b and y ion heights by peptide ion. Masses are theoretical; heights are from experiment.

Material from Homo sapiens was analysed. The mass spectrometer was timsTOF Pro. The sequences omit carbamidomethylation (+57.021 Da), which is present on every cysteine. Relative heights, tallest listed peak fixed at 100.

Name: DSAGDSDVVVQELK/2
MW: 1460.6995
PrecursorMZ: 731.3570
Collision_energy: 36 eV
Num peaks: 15
389.24 39 y3
446.15 40 b5
517.30 100 y4
616.37 45 y5
648.21 46 b7
715.43 36 y6
747.28 23 b8
814.50 45 y7
846.35 36 b9
929.53 20 y8
1016.56 6 y9
1131.59 33 y10
1188.61 42 y11
1259.65 14 y12
1315.60 20 b13

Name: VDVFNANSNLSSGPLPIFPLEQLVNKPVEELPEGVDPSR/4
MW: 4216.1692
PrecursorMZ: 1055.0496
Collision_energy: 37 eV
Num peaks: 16
359.20 85 y3
428.71 62 y8++
461.24 74 b4
474.23 79 y4
549.77 95 y10++
646.32 99 b6
759.36 100 y7
776.40 51 y14++
847.39 32 b8
856.42 85 y8
961.44 59 b9
1003.53 76 y18++
1074.52 73 b10
1161.55 51 b11
1305.61 45 b13
1351.72 66 y24++

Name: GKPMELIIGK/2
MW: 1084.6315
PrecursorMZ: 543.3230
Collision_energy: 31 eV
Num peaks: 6
430.30 74 y4
543.39 56 y5
656.34 28 b6
672.43 48 y6
803.47 100 y7
900.52 89 y8

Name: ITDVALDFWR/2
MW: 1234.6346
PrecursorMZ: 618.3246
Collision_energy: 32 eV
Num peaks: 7
508.27 69 y3
623.29 100 y4
736.38 70 y5
807.41 90 y6
906.48 36 y7
1021.51 48 y8
1122.56 37 y9

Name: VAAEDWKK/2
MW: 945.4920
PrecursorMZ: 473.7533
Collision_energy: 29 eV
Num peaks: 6
275.21 52 y2
461.29 76 y3
576.31 84 y4
705.36 62 y5
776.39 79 y6
847.43 100 y7

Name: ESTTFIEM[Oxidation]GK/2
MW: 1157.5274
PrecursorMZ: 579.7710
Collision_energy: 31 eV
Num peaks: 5
217.08 62 b2
480.21 100 y4
566.25 51 b5
593.30 58 y5
740.36 59 y6

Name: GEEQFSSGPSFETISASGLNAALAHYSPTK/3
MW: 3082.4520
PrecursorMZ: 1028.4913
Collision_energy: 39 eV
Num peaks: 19
316.11 68 b3
432.25 55 y4
444.17 53 b4
591.24 70 b5
678.27 54 b6
765.30 35 b7
794.41 53 y16++
803.40 36 y7
822.33 54 b8
901.48 43 y18++
916.49 18 y8
987.53 100 y9
1131.57 55 y22++
1160.08 74 y23++
1172.61 57 y11
1203.60 39 y24++
1247.12 35 y25++
1320.65 60 y26++
1654.72 48 b16

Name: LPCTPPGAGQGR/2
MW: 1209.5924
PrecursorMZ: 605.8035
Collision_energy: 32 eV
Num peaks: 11
371.17 40 b3
417.22 40 y4
472.22 57 b4
488.26 23 y5
545.28 34 y6
642.33 28 y7
739.38 100 y8
840.43 25 y9
979.47 39 b10
1000.46 43 y10
1097.52 11 y11

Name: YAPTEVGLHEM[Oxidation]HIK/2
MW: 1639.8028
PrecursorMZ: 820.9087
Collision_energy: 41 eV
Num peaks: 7
332.16 45 b3
544.29 68 y4
562.25 48 b5
661.32 100 b6
810.39 47 y6
923.48 28 y7
980.50 41 y8

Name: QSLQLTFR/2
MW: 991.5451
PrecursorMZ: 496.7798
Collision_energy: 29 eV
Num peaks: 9
322.19 32 y2
329.18 52 b3
423.24 26 y3
536.32 39 y4
664.38 57 y5
671.37 29 b6
777.46 100 y6
818.44 38 b7
864.49 66 y7